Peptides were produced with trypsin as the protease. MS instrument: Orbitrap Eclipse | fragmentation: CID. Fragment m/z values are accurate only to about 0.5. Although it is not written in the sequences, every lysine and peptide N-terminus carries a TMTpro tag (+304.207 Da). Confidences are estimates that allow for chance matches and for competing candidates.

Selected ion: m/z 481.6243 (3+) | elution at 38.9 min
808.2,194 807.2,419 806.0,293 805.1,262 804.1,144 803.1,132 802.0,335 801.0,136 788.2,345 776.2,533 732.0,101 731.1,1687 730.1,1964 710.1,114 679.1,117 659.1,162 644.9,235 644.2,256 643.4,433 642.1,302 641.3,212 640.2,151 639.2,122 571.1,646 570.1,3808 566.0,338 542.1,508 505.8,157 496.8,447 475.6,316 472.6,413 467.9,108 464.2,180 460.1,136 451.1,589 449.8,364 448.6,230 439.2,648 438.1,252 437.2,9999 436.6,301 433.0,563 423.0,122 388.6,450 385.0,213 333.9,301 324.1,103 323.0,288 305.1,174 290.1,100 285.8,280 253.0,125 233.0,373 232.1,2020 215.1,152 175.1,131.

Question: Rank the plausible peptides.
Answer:
1. QHPPLDK | 99%

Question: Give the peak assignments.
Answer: y4++ (388.6); b1+ (433.0); y5++ (437.2); b5++ (439.2); y1+ (451.1); a2+ (542.1); b2+ (570.1); b2+ M+1 (571.1); y4+ (776.2)